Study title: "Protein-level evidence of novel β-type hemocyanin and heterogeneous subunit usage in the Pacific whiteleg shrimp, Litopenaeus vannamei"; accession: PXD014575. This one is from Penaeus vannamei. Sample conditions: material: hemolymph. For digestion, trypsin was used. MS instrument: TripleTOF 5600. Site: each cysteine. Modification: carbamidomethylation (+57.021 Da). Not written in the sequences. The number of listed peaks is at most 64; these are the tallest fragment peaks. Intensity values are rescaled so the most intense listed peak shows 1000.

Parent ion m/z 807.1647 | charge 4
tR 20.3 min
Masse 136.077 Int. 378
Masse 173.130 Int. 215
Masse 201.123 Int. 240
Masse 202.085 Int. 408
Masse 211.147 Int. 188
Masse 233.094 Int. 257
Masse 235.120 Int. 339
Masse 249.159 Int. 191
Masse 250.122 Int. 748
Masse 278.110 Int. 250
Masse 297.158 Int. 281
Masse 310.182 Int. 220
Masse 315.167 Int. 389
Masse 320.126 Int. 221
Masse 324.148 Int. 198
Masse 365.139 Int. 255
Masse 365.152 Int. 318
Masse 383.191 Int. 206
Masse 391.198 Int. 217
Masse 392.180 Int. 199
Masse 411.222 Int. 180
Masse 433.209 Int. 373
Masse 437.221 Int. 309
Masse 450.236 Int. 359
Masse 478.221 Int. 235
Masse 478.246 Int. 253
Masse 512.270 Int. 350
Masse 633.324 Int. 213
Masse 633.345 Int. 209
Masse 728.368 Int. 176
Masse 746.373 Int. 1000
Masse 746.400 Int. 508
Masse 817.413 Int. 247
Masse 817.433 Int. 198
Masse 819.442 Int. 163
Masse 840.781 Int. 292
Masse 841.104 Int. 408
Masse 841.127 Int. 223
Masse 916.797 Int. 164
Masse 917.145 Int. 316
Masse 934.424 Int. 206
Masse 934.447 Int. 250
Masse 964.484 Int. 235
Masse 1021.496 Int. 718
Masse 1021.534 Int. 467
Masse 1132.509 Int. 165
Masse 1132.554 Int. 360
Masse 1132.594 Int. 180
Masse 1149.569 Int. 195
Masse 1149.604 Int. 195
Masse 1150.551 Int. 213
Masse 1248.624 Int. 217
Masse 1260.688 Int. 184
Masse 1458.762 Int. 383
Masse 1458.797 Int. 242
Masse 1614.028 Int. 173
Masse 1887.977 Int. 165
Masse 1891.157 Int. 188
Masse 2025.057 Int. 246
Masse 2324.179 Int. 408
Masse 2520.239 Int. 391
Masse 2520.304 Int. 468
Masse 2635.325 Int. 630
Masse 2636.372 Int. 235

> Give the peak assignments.
310.182	y2 +YK
411.222	y3 +T
512.270	y4 +T
746.373	y6 +PH
817.413	y7 +A
964.484	y8 +F
1021.496	y9 +G
1149.569	y10 +Q
1248.624	y11 +V
1458.762	y13 +PI
1887.977	y16 +WDK
2025.057	y17 +H
2324.179	y20 +GEL
2520.304	y22 +PV
840.781	y22 3+
2635.325	y23 +D
916.797	y24 3+ +L
201.123	b2 +LS
315.167	b3 +N
478.221	b4 +Y
728.368	y6-H2O
1132.554	y10-NH3
297.158	b3-H2O
173.130	a2
450.236	a4
235.120	internal PH
383.191	internal PVGE
391.198	internal NYL
392.180	internal YLD
136.077	imm(Y)

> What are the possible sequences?
LSNYLDPVGELHWDKPIVQGFAPHTTYK (high)

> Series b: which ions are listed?
b2, b3 and b4.

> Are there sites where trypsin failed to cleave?
Zero.

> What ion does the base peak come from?
m/z 746.373, ion y6, the last 6 residues (PHTTYK), charge 1+.